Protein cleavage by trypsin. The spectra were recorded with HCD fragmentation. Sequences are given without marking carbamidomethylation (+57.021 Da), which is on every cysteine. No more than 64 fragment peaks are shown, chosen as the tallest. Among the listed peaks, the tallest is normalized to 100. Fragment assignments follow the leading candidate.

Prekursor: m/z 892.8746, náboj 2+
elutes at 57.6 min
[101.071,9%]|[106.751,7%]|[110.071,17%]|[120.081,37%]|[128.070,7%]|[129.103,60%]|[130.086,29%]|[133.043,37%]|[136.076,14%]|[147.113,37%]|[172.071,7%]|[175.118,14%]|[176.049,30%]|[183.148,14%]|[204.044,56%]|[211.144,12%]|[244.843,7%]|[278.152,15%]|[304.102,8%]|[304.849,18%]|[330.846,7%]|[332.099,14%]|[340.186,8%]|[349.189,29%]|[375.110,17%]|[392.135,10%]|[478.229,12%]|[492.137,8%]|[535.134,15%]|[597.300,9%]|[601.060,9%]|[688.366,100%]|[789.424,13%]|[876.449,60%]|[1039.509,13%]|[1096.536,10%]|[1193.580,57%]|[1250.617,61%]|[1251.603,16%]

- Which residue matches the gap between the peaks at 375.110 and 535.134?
  The interval measures 160.024 and matches cysteine (C) with carbamidomethylation, residue mass 160.031.

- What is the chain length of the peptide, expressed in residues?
  16 residues long.

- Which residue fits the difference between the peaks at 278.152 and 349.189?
  A difference of 71.037 is observed; it matches alanine (A), residue mass 71.037.

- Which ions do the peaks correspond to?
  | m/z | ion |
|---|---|
| 688.366 | y6 |
| 1250.617 | y12 |
| 129.103 | y1-H2O |
| 876.449 | y8 |
| 1193.580 | y11 |
| 204.044 | b1 |
| 133.043 | imm C(cam) |
| 147.113 | y1 |
| 176.049 | a1 |
| 349.189 | y3 |
| 130.086 | y1-NH3 |
| 375.110 | b3 |
| 535.134 | b4 |
| 278.152 | y2 |
| 332.099 | internal GNC |
| 136.076 | imm Y |
| 183.148 | internal PL-CO |
| 789.424 | y7 |
| 1039.509 | y9 |
| 211.144 | internal PL |
| 478.229 | y4 |
| 1096.536 | y10 |
| 597.300 | y11 2+ |
| 340.186 | internal PLE |
| 172.071 | internal GN |

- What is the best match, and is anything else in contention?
  [Carbamyl]-CGNCGPGYSTPLEAMK, 0.99

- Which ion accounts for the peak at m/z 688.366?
  The signal at m/z 688.366 is annotated y6: the last 6 residues (PLEAMK), charge 1+.

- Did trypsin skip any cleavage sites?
  No.